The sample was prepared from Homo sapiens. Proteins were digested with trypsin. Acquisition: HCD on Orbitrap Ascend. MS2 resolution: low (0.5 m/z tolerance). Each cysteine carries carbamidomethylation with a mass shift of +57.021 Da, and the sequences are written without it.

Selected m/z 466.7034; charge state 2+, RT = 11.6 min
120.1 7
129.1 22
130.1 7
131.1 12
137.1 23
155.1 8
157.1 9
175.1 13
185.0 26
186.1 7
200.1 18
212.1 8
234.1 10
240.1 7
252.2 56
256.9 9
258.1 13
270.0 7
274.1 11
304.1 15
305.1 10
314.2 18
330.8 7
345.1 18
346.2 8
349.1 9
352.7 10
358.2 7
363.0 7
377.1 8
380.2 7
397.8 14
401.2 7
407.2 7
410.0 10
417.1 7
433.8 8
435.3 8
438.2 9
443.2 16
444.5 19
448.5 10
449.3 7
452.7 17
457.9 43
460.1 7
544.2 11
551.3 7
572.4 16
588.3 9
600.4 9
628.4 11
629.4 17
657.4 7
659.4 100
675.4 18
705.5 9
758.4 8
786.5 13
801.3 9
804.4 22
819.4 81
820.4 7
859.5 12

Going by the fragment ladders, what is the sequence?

The 2+ precursor at m/z 466.7034 corresponds to a neutral mass of 931.392 Da.

The y ladder begins at 19.018 (water plus a proton) and is read from the C-terminus:
y ion 185.0: +166.0 = a gap, not read here
y ion 314.2: +129.2 = E
y ion 443.2: +129.0 = E
y ion 572.4: +129.2 = E
y ion 659.4: +87.0 = S
y ion 819.4: +160.0 = C(+57.02)
Delta (MH+ - last y): 113.0 = L/I

Partial sequence: LCSEEE<gap 166.0>. L is written for L/I.

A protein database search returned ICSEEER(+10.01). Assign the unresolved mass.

166.0 Da is R(+10.01), whose residues add up to 166.109.
Calculated mass 931.394 Da; observed 931.392 Da.

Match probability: 0.99
Explained peaks:
y1: 185.0
b2: 274.1
y2: 314.2
y3: 443.2
precursor-H2O++: 457.9
y4: 572.4
y5: 659.4
y6-H2O: 801.3
y6: 819.4
y6 M+1: 820.4